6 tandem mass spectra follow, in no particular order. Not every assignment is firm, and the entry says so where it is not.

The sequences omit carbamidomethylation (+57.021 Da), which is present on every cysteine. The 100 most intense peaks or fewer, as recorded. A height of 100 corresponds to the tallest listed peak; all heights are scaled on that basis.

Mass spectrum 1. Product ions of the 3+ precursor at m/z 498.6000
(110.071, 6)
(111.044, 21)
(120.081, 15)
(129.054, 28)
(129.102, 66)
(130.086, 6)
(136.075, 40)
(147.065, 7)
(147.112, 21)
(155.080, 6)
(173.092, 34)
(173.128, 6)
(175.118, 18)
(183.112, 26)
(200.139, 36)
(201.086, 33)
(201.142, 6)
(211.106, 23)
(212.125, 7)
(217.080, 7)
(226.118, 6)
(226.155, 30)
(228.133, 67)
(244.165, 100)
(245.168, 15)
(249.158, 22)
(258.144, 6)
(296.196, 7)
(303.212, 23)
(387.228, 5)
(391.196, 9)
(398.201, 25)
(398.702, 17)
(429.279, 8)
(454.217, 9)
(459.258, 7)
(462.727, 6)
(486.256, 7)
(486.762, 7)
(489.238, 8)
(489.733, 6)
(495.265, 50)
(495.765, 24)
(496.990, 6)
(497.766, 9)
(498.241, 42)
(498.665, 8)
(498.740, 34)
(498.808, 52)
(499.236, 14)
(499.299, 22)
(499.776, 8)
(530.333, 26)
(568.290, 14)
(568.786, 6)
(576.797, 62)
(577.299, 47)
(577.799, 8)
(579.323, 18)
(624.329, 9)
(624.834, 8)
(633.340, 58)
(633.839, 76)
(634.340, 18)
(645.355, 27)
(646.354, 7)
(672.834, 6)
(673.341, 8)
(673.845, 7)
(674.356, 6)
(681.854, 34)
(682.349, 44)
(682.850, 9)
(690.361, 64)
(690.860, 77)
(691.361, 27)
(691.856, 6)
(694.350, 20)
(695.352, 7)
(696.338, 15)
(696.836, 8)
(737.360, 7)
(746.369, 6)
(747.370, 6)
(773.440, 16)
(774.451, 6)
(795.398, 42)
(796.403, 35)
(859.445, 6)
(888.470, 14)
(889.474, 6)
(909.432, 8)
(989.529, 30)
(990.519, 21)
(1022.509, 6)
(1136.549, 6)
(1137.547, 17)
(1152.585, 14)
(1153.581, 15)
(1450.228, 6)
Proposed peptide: INLYTDKDTGKPK with an M+1 precursor (90%)
What each peak is: 147.112 [y1 +K] | 244.165 [y2 +P] | 429.279 [y4 +GK] | 530.333 [y5 +T] | 645.355 [y6 +D] | 387.228 [y7(2+) +K] | 888.470 [y8 +D] | 989.529 [y9 +T] | 495.265 [y9(2+)] | 1152.585 [y10 +Y] | 576.797 [y10(2+)] | 633.340 [y11(2+) +L] | 690.361 [y12(2+) +N] | 228.133 [b2 +IN] | 129.102 [y1-H2O] | 130.086 [y1-NH3] | 226.155 [y2-H2O] | 486.256 [y9-H2O(2+)] | 624.329 [y11-H2O(2+)] | 211.106 [b2-NH3] | 200.139 [a2] | 217.080 [internal TD] | 391.196 [internal NLY] | 136.075 [immonium Y] | 201.142 [a2+i] | 245.168 [y2+i] | 486.762 [y9-H2O(2+)+i] | 495.765 [y9(2+)+i] | 577.299 [y10(2+)+i] | 577.799 [y10(2+)+2i] | 624.834 [y11-H2O(2+)+i] | 633.839 [y11(2+)+i] | 634.340 [y11(2+)+2i] | 646.354 [y6+i] | 690.860 [y12(2+)+i] | 691.361 [y12(2+)+2i] | 691.856 [y12(2+)+3i] | 889.474 [y8+i] | 1153.581 [y10+i]

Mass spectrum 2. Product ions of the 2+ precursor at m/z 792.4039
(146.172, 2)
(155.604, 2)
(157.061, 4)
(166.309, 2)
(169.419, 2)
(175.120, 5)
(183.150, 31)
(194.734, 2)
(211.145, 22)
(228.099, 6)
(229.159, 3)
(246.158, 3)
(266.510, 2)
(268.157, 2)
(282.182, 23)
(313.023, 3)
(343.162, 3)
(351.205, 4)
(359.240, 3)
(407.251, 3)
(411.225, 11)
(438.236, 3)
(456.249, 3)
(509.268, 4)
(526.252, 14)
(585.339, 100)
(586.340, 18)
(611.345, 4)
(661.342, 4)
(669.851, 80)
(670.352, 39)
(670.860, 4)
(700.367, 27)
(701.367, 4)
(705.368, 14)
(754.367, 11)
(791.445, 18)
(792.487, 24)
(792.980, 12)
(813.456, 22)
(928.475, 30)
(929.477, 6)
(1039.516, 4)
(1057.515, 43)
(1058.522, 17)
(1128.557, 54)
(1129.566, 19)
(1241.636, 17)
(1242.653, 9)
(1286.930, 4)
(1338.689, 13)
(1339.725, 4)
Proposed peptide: SSAPLAEDIDPELAR (99%)
What each peak is: 175.120 [y1 +R] | 246.158 [y2 +A] | 359.240 [y3 +L] | 585.339 [y5 +PE] | 700.367 [y6 +D] | 813.456 [y7 +I] | 928.475 [y8 +D] | 1057.515 [y9 +E] | 1128.557 [y10 +A] | 1241.636 [y11 +L] | 1338.689 [y12 +P] | 669.851 [y12(2+)] | 705.368 [y13(2+) +A] | 343.162 [b4] | 456.249 [b5 +L] | 1039.516 [y9-H2O] | 661.342 [y12-NH3(2+)] | 157.061 [b2-H2O] | 228.099 [b3-H2O] | 438.236 [b5-H2O] | 509.268 [b6-H2O] | 183.150 [internal PL-CO] | 211.145 [internal PL] | 282.182 [internal APL] | 411.225 [internal PLAE] | 526.252 [internal PLAED] | 586.340 [y5+i] | 670.352 [y12(2+)+i] | 670.860 [y12(2+)+2i] | 701.367 [y6+i] | 929.477 [y8+i] | 1058.522 [y9+i] | 1129.566 [y10+i]

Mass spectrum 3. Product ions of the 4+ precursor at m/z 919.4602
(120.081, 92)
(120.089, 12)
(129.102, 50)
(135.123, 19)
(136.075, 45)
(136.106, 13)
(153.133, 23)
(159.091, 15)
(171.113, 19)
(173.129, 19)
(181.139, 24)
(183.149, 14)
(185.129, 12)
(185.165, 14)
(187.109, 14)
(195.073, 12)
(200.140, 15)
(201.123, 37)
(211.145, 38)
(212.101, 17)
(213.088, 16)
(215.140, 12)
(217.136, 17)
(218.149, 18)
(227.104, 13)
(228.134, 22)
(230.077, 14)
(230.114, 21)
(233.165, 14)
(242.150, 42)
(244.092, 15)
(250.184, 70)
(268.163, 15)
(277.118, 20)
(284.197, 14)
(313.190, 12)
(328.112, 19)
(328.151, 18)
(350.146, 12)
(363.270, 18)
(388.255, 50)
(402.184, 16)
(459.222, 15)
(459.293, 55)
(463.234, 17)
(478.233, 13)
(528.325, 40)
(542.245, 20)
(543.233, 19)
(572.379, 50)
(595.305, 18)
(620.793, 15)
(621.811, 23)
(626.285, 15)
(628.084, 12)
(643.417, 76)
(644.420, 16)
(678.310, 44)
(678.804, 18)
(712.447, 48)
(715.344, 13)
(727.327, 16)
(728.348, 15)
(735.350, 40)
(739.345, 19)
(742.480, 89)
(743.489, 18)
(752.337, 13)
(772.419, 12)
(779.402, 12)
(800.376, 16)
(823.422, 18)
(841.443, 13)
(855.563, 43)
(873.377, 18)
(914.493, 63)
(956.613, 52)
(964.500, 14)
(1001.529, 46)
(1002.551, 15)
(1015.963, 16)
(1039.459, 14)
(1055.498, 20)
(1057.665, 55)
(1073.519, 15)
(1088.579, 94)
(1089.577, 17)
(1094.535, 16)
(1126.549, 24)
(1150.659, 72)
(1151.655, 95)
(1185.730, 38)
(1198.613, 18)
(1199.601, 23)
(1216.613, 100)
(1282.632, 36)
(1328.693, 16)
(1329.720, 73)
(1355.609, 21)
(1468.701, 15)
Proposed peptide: GMKPHDIFEANDLFEN[Deamidated]GNMTQVQTTLVALAGLAK (75%); alternatively GMKPHDIFEANDLFENGN[Deamidated]MTQVQTTLVALAGLAK (15%); alternatively another sequence or form (10%)
What each peak is (best match): 218.149 [y2 +AK] | 388.255 [y4 +GL] | 459.293 [y5 +A] | 572.379 [y6 +L] | 643.417 [y7 +A] | 742.480 [y8 +V] | 855.563 [y9 +L] | 956.613 [y10 +T] | 1057.665 [y11 +T] | 1185.730 [y12 +Q] | 779.402 [b7] | 1055.498 [b9 +FE] | 1126.549 [b10 +A] | 620.793 [b11(2+) +N] | 1355.609 [b12 +D] | 678.310 [b12(2+)] | 1468.701 [b13 +L] | 1015.963 [b18(2+)] | 873.377 [b23(3+)] | 129.102 [y1-H2O] | 200.140 [y2-H2O] | 201.123 [y2-NH3] | 242.150 [internal LAG] | 284.197 [internal LVA] | 313.190 [internal ALAG] | 350.146 [internal PHD] | 463.234 [internal PHDI] | 739.345 [internal PHDIFE] | 120.081 [immonium F] | 644.420 [y7+i] | 743.489 [y8+i]

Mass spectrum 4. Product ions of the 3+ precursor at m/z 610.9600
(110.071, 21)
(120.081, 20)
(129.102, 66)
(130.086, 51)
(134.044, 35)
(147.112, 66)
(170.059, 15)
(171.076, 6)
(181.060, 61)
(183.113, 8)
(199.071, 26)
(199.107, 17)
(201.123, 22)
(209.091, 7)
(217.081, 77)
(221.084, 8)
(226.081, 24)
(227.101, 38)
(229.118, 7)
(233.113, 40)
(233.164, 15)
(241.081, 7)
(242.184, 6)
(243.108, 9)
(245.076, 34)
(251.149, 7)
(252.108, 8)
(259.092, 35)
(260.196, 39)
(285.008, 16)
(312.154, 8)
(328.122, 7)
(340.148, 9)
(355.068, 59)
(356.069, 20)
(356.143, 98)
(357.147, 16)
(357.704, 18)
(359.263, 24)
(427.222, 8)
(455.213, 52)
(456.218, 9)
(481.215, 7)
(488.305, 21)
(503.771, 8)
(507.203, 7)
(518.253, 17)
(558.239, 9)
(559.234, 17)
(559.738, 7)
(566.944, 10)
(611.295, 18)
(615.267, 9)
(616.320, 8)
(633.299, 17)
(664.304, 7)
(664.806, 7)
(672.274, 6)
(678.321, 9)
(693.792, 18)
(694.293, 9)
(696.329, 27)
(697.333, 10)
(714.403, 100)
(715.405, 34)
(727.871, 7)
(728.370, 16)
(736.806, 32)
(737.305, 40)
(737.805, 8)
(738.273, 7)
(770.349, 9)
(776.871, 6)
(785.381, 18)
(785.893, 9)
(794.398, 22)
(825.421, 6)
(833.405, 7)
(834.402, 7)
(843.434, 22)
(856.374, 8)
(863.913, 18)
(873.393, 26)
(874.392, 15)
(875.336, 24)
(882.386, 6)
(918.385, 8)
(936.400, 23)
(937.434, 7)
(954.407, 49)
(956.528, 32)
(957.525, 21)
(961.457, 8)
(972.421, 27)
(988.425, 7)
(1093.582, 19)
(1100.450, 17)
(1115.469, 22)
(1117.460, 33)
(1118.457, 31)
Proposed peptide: DENQNHHLEPEEVLK (99%)
What each peak is: 147.112 [y1 +K] | 260.196 [y2 +L] | 359.263 [y3 +V] | 488.305 [y4 +E] | 714.403 [y6 +PE] | 357.704 [y6(2+)] | 843.434 [y7 +E] | 956.528 [y8 +L] | 1093.582 [y9 +H] | 245.076 [b2 +DE] | 738.273 [b6] | 875.336 [b7 +H] | 988.425 [b8 +L] | 1117.460 [b9 +E] | 559.234 [b9(2+)] | 672.274 [b11(2+) +PE] | 736.806 [b12(2+) +E] | 129.102 [y1-H2O] | 130.086 [y1-NH3] | 242.184 [y2-H2O] | 825.421 [y7-H2O] | 727.871 [y12-H2O(2+)] | 728.370 [y12-NH3(2+)] | 785.381 [y13-NH3(2+)] | 1100.450 [b9-NH3] | 217.081 [a2] | 356.143 [internal EPE] | 357.147 [internal NQN] | 455.213 [internal PEEV] | 110.071 [immonium H] | 456.218 [internal PEEV+i] | 559.738 [b9(2+)+i] | 715.405 [y6+i] | 737.305 [b12(2+)+i] | 737.805 [b12(2+)+2i] | 957.525 [y8+i] | 1118.457 [b9+i]

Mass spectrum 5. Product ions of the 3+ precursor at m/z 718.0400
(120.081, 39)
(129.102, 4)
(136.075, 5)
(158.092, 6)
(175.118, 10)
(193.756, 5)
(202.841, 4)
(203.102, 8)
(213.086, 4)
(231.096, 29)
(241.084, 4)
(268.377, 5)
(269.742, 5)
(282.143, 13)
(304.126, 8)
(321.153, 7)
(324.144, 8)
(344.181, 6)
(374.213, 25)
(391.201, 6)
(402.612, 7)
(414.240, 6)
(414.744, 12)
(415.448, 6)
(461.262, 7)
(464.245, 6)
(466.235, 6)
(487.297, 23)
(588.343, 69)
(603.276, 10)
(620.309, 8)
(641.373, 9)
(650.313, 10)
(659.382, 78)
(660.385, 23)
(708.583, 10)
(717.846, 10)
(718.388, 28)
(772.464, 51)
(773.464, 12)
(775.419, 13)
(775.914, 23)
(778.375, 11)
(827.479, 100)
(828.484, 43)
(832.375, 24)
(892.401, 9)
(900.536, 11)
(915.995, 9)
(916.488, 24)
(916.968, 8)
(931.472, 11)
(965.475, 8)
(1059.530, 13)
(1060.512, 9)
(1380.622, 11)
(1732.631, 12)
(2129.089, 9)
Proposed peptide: SSFPPSPGPSPDVQLATLAQR (90%)
What each peak is: 175.118 [y1 +R] | 374.213 [y3 +AQ] | 487.297 [y4 +L] | 588.343 [y5 +T] | 659.382 [y6 +A] | 772.464 [y7 +L] | 775.419 [y15(2+)] | 915.995 [y18(2+) +PPS] | 603.276 [b6] | 158.092 [y1-NH3] | 641.373 [y6-H2O] | 304.126 [b3-H2O] | 213.086 [internal PD] | 282.143 [internal PPS] | 120.081 [immonium F] | 660.385 [y6+i] | 773.464 [y7+i] | 775.914 [y15(2+)+i]

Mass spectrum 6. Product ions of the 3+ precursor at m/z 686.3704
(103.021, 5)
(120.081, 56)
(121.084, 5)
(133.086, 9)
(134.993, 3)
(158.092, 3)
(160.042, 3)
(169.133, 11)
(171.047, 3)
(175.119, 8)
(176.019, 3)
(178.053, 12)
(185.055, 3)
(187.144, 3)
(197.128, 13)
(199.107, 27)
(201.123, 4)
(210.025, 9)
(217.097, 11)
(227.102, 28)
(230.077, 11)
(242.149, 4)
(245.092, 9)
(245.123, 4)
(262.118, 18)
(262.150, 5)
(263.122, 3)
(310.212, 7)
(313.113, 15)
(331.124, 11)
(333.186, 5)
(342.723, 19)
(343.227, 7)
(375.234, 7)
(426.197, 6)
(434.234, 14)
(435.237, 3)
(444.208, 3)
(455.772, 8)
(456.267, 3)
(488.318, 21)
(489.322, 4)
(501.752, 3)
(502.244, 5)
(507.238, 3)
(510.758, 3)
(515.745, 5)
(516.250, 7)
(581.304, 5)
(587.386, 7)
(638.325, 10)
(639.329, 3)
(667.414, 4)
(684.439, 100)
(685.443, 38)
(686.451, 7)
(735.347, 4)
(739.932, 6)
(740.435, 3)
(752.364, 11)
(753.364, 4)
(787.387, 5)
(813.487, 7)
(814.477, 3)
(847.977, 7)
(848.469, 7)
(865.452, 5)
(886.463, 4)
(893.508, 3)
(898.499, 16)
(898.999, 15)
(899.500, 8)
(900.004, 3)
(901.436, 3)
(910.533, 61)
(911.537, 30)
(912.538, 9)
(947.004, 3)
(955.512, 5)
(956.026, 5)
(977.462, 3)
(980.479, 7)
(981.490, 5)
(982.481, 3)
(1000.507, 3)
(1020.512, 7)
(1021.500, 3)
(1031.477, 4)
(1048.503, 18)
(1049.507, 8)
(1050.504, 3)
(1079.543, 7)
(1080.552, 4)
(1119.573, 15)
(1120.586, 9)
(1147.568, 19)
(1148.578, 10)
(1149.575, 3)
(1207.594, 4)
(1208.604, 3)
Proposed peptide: FNTSELREAVPEPVLLSR (99%)
What each peak is: 175.119 [y1 +R] | 262.150 [y2 +S] | 375.234 [y3 +L] | 488.318 [y4 +L] | 587.386 [y5 +V] | 684.439 [y6 +P] | 342.723 [y6(2+)] | 813.487 [y7 +E] | 910.533 [y8 +P] | 455.772 [y8(2+)] | 739.932 [y13(2+)] | 847.977 [y15(2+) +SE] | 898.499 [y16(2+) +T] | 955.512 [y17(2+) +N] | 262.118 [b2 +FN] | 977.462 [b8] | 1048.503 [b9 +A] | 1147.568 [b10 +V] | 158.092 [y1-NH3] | 245.123 [y2-NH3] | 667.414 [y6-NH3] | 893.508 [y8-NH3] | 947.004 [y17-NH3(2+)] | 245.092 [b2-NH3] | 1031.477 [b9-NH3] | 515.745 [b9-H2O(2+)] | 516.250 [b9-NH3(2+)] | 1020.512 [a9] | 1119.573 [a10] | 169.133 [internal VP-CO] | 197.128 [internal VP] | 199.107 [internal PE-CO] | 201.123 [internal LS] | 227.102 [internal PE] | 310.212 [internal PVL] | 120.081 [immonium F] | 121.084 [immonium F+i] | 263.122 [b2+i] | 343.227 [y6(2+)+i] | 489.322 [y4+i] | 685.443 [y6+i] | 686.451 [y6+2i] | 740.435 [y13(2+)+i] | 898.999 [y16(2+)+i] | 899.500 [y16(2+)+2i] | 900.004 [y16(2+)+3i] | 911.537 [y8+i] | 912.538 [y8+2i] | 1049.507 [b9+i] | 1050.504 [b9+2i] | 1120.586 [a10+i] | 1148.578 [b10+i] | 1149.575 [b10+2i]

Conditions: The biological source of the sample is Homo sapiens. The method of fragmentation was HCD.